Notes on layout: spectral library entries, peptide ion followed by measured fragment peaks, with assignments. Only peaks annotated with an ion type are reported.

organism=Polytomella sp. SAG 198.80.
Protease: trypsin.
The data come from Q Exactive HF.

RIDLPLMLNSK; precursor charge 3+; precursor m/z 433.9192
129.10	42	y1-H2O
130.09	23	y1-NH3
147.11	31	y1
234.14	32	y2
331.16	31	y3-NH3
348.19	132	y3
385.22	567	b3
461.27	158	y4
470.31	36	a4
498.30	999	b4
592.31	245	y5
680.44	123	a6
705.40	130	y6
708.43	115	b6
Reliability: 0.99